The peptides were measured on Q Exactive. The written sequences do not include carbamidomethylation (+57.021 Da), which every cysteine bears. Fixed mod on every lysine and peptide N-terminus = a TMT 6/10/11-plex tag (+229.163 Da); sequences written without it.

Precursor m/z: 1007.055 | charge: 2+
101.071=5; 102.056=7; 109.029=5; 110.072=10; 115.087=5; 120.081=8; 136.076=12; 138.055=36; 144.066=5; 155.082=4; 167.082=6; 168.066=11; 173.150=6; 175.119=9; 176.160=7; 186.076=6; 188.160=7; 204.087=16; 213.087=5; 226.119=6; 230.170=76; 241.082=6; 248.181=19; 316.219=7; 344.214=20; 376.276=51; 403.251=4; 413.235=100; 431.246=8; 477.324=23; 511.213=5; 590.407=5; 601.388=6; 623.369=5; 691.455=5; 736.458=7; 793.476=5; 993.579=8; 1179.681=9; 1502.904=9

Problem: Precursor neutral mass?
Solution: That works out to 2012.095 Da: (m/z − 1.00728) × 2.

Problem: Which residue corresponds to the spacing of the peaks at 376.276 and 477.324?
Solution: The gap amounts to 101.048; the matching residue is threonine (T) at residue mass 101.048.

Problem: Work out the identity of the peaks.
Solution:
mz,ion
376.276,y1
477.324,y2
590.407,y3
691.455,y4
993.579,y7
1179.681,y9
1502.904,y12
344.214,b1
511.213,b2
413.235,b2-H3PO4
623.369,b4-H3PO4
736.458,b5-H3PO4
316.219,a1
101.071,immonium Q
230.170,tag ion

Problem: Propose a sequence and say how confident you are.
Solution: {"NS(+79.97)PLLSVSSQTITK": "99%"}